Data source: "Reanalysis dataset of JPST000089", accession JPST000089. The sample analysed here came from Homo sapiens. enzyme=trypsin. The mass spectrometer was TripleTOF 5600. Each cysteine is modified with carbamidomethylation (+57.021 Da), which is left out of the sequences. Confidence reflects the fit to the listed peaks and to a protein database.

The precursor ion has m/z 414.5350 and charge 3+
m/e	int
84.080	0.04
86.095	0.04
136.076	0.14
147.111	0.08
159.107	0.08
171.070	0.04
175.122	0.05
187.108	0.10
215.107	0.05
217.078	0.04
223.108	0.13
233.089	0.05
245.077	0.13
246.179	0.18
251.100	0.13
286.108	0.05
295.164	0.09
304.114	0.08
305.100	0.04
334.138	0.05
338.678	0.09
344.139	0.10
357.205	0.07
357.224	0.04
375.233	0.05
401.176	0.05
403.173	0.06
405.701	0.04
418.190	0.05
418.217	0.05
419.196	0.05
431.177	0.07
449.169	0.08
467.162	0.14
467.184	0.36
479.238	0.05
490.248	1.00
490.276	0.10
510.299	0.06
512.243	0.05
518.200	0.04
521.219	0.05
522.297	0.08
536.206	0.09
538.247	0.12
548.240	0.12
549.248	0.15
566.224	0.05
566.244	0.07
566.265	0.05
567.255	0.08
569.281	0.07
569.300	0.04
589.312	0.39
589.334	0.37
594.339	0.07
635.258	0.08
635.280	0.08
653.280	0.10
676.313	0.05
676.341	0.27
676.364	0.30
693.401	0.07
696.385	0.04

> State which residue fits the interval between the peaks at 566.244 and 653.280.
The residue matching the gap of 87.036 is serine (S), residue mass 87.032.

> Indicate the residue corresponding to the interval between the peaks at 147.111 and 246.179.
Gap: 99.068 | Match: valine (V) | Residue mass: 99.068

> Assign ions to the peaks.
490.248 is y4, 589.312 is y5, 467.184 is b4, 676.341 is y6, 246.179 is y2, 136.076 is immonium Y, 223.108 is a2, 251.100 is b2, 245.077 is internal DE, 548.240 is b5-H2O, 538.247 is a5, 187.108 is internal VS, 653.280 is b6, 295.164 is y5 2+, 338.678 is y6 2+, 304.114 is internal STD, 147.111 is y1, 449.169 is b4-H2O, 635.258 is b6-H2O, 431.177 is internal SVDE, 566.244 is b5, 233.089 is b2-H2O, 334.138 is b3-H2O, 84.080 is immonium K-NH3

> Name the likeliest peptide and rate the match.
{"YSTDVSVDEVK": "99%"}

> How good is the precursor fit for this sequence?
Compared with the calculated m/z (414.5347), the error amounts to +0.7 ppm.